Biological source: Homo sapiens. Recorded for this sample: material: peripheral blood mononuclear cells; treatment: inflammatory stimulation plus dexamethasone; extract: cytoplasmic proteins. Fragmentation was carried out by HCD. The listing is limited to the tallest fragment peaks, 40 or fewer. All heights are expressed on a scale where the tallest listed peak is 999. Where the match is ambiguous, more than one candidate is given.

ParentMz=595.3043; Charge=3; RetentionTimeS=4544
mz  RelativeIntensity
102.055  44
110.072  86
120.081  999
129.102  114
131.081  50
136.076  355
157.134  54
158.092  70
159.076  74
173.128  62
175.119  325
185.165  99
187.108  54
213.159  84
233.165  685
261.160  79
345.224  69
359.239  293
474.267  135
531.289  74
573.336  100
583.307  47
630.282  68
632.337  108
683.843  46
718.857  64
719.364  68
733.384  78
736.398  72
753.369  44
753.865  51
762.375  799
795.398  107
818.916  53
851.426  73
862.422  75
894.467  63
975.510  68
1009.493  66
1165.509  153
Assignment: FISAAERDVYTGDALR
How sure: 99%
Runners-up: none in contention
Modified residues: none
Calculated mass: 1782.8901 Da
Precursor error: +0.6 ppm
Share of listed intensity explained: 77%
Precursor neutral mass: 1782.891 Da
Order taken from the database: A4-E6, A14-L15
Peaks accounted for:
- imm(E), 102.06
- imm(F), 120.08
- int(SA-CO), 131.08
- imm(Y), 136.08
- y(1)-NH3, 158.09
- int(SA), 159.08
- y(1), 175.12
- a(2), 233.17
- b(2), 261.16
- y(3), 359.24
- y(4), 474.27
- y(5), 531.29
- y(10)++, 583.31
- y(6), 632.34
- y(13)++, 718.86
- y(13)++ M+1, 719.36
- y(14)-H2O++, 753.37
- y(14)-NH3++, 753.87
- y(14)++, 762.38
- y(7), 795.40
- y(15)++, 818.92
- y(8), 894.47
- y(9), 1009.49